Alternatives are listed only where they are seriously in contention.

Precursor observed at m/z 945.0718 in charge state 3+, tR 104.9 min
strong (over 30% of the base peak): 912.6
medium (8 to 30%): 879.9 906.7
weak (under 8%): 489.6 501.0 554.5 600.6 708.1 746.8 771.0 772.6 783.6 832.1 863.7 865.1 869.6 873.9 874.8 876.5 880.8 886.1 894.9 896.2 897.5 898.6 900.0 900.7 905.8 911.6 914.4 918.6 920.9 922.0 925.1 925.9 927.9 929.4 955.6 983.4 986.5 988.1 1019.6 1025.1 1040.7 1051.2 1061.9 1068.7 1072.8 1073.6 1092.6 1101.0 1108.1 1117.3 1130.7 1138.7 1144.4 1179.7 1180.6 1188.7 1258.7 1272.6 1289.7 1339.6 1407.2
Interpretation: [TMT6plex]-S[Phospho]ASTES[Phospho]GFHNHTDTAEGDVLAAAR
Confidence in the match: 0.30
Close rivals: [TMT6plex]-SAS[Phospho]TES[Phospho]GFHNHTDTAEGDVLAAAR (confidence 0.15); [TMT6plex]-S[Phospho]AS[Phospho]TESGFHNHTDTAEGDVLAAAR (confidence 0.15); [TMT6plex]-SAST[Phospho]ES[Phospho]GFHNHTDTAEGDVLAAAR (confidence 0.15)
Localization is not certain.
Fragment assignments (best match): y6 at 600.6, y15(2+) at 771.0, y19(2+) at 1025.1, parent-98(3+) at 912.6

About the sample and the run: The sample material stems from Mus musculus. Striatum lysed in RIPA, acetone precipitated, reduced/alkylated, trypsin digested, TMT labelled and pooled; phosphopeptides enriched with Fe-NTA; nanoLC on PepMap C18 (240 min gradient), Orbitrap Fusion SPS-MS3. Experimental condition: material: striatum; treatment: L-DOPA; extract: phosphopeptide enrichment (Fe-NTA). The peptides result from digestion with trypsin. Instrument: Orbitrap Fusion; fragmentation: CID. Fragment m/z values are accurate only to about 0.5.